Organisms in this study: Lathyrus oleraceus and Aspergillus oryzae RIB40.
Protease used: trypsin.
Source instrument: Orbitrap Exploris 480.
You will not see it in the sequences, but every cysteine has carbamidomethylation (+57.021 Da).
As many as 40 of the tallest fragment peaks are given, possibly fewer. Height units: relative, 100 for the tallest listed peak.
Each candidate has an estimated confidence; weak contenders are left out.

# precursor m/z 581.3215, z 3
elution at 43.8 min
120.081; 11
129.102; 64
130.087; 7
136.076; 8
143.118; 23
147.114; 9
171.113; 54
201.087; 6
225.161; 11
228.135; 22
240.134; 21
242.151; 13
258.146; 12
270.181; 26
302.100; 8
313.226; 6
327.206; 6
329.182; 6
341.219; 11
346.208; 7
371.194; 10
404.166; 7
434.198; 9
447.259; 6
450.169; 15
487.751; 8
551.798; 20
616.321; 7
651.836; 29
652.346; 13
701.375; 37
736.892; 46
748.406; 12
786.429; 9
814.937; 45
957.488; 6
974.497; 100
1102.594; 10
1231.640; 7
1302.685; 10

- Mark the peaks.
  147.11: y(1) | 346.21: y(3) | 447.26: y(4) | 748.41: y(7) | 974.50: y(9) | 487.75: y(9)^2 | 1102.59: y(10) | 551.80: y(10)^2 | 1231.64: y(11) | 616.32: y(11)^2 | 1302.69: y(12) | 651.84: y(12)^2 | 701.38: y(13)^2 | 736.89: y(14)^2 | 786.43: y(15)^2 | 814.94: y(16)^2 | 171.11: b(2) | 270.18: b(3) | 341.22: b(4) | 129.10: y(1)-18 | 130.09: y(1)-17 | 258.15: y(2)-17 | 329.18: y(3)-17 | 143.12: a(2) | 313.23: a(4) | 201.09: AE internal | 228.14: GVA internal | 242.15: AVA internal | 327.21: GVAV internal | 371.19: AVAE internal | 120.08: imm(F)

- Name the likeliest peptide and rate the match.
  IGVAVAEKPEGPFTAQK [very strong]

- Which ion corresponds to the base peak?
  The annotation at m/z 974.497 is y(9), which stands for the last 9 residues (PEGPFTAQK), charge 1+.

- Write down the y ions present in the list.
  y1, y3, y4, y7, y9, y10, y11, y12, y13, y14, y15 and y16.

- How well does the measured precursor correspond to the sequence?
  The error is +0.9 ppm, given a calculated m/z of 581.3210.